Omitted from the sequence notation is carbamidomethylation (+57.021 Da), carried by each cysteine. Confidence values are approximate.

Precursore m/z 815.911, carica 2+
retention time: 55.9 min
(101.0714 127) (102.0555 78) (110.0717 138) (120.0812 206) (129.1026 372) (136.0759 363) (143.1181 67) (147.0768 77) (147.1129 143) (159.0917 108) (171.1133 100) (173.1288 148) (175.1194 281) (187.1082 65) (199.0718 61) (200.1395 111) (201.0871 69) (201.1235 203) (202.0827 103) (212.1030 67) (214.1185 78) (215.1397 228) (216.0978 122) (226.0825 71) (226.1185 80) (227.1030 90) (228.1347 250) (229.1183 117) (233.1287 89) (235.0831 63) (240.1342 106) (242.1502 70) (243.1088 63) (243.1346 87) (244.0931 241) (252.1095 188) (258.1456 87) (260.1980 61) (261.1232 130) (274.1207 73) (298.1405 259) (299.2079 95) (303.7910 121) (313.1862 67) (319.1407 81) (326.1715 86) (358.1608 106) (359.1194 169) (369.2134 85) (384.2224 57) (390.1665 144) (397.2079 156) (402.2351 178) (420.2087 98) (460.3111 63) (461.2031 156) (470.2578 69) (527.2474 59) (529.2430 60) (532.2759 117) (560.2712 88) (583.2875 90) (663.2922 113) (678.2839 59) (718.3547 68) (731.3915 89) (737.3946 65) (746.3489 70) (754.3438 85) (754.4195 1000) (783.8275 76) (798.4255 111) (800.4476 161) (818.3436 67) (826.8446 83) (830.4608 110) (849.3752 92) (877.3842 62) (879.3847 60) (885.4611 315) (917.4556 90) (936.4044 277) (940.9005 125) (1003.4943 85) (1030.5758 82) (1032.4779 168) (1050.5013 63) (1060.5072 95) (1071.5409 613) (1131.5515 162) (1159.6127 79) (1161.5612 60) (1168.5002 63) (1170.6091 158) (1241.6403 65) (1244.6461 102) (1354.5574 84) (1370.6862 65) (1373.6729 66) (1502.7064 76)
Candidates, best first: {"KEEIVDEIEELER": "90%"}
Modified residues: none | Calculated mass: 1629.8097 Da | Cleavages seen: 7 of 12 | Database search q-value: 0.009 | From protein: Partner of Y14 and mago-like (LOC116286446, A0A6P8H7W1) | Location: 177-189 | Neutral mass: 1629.807 Da
Annotation: 102.0555: Imm-E, 175.1194: y1+, 240.1342: b2-H2O+, 258.1456: b2+, 917.4556: y7+, 1032.4779: y8+, 1131.5515: y9+, 1244.6461: y10+, 1373.6729: y11+, 1502.7064: y12+

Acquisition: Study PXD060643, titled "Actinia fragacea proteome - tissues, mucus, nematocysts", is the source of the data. The sample material stems from Actinia fragacea. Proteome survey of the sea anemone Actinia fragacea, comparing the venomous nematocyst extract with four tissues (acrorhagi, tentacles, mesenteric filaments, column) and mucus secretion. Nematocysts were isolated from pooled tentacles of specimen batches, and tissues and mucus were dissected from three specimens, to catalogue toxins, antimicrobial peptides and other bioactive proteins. Recorded for this sample: extract: SDT buffer protein extract, trypsin digest. Cleaved with trypsin. Run on Q Exactive HF, fragmented with HCD.